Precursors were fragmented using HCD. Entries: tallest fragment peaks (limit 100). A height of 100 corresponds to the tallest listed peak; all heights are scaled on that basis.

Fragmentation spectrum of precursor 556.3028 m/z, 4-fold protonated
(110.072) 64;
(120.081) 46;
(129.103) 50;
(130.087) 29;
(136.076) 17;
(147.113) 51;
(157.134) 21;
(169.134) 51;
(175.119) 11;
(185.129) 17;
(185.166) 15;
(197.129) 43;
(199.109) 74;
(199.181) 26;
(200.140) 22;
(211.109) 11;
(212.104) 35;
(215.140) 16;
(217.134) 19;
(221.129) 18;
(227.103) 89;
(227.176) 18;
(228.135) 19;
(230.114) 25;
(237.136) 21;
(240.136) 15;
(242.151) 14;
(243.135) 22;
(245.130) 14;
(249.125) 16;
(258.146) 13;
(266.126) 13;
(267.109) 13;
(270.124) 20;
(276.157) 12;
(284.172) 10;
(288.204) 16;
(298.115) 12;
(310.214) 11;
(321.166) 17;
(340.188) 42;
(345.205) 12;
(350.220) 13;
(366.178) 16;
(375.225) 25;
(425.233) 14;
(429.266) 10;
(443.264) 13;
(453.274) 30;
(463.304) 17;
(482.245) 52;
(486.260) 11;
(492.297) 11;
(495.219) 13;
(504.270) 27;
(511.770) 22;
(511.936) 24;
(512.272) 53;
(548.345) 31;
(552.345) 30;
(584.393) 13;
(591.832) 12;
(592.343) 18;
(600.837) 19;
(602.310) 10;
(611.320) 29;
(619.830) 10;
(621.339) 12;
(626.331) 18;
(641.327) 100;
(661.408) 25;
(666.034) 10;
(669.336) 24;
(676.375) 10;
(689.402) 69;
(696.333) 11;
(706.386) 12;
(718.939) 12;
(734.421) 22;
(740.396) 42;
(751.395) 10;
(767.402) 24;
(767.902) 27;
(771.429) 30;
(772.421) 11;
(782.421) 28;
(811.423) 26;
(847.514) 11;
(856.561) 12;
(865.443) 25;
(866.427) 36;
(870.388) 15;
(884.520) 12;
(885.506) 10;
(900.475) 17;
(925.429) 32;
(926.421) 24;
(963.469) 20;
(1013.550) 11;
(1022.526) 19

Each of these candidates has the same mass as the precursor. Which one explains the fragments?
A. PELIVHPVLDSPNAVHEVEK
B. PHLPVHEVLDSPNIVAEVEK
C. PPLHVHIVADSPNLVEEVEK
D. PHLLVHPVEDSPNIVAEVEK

Option: A; peptide: PELIVHPVLDSPNAVHEVEK. Match counts for b and y ions: 23 for A, 4 for B, 4 for C and 4 for D.

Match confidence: 99%
Explained peaks:
110.072 → H immonium
129.103 → y1-H2O+
130.087 → y1-NH3+
147.113 → y1+
169.134 → internal PV-CO
197.129 → internal PV
199.109 → a2+
199.181 → internal LI-CO
212.104 → internal PN
215.140 → internal EL-CO
227.103 → b2+
227.176 → internal LI
237.136 → internal VH
243.135 → internal EL
258.146 → y2-H2O+
267.109 → internal HE
276.157 → y2+
310.214 → internal PVL
321.166 → y5++
340.188 → b3+
345.205 → b6++
350.220 → internal IVH
366.178 → internal VHE
375.225 → y3+
443.264 → b8++
453.274 → b4+
463.304 → internal LIVH
486.260 → y4-H2O+
495.219 → internal HEVE
504.270 → y4+
511.770 → y9++
511.936 → y14+++
512.272 → internal PVLDS
552.345 → b5+
591.832 → b11-H2O++
600.837 → b11++
641.327 → y5+
661.408 → a6+
666.034 → y18+++
669.336 → y12++
689.402 → b6+
706.386 → b13++
740.396 → y6+
767.402 → y14++
767.902 → y14++ 13C
811.423 → y7+
1022.526 → y9+